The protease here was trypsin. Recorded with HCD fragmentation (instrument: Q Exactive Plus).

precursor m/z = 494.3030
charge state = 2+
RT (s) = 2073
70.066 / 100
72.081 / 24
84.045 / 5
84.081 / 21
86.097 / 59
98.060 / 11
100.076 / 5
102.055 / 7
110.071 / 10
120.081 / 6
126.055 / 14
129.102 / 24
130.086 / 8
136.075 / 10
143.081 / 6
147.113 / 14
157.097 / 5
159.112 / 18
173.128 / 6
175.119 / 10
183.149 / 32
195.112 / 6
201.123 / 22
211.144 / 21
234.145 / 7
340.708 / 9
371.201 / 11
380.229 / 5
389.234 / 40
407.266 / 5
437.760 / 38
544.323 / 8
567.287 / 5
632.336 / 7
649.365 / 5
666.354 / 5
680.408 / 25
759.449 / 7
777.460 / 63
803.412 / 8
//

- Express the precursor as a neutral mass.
  986.591 Da, where the mass equals 2 times (m/z − 1.00728).

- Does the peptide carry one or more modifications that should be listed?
  Nope.

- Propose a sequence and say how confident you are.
  IPPPLVHSK
Estimated confidence: almost certain
Lower-ranked matches: none found

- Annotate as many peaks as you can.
  m/z 70.066: immonium P
m/z 72.081: immonium V
m/z 84.081: immonium K-NH3
m/z 86.097: immonium L/I
m/z 110.071: immonium H
m/z 129.102: y1-H2O
m/z 130.086: y1-NH3
m/z 147.113: y1
m/z 183.149: a2
m/z 195.112: internal PP
m/z 211.144: b2
m/z 234.145: y2
m/z 340.708: y6 2+
m/z 371.201: y3
m/z 380.229: y7-H2O 2+
m/z 389.234: y7 2+
m/z 407.266: internal PPLV
m/z 437.760: y8 2+
m/z 544.323: internal PPLVH
m/z 680.408: y6
m/z 759.449: y7-H2O
m/z 777.460: y7

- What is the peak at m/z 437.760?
  m/z 437.760: y8 2+, the last 8 residues (PPPLVHSK), charge 2+.

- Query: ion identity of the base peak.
  At m/z 70.066: immonium P, corresponding to the immonium ion of proline.

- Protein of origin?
  Creatine kinase U-type, mitochondrial (Ckmt1, P30275), residues 409 to 417.

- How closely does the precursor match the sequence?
  Theory gives m/z 494.3029; the error is then +0.1 ppm.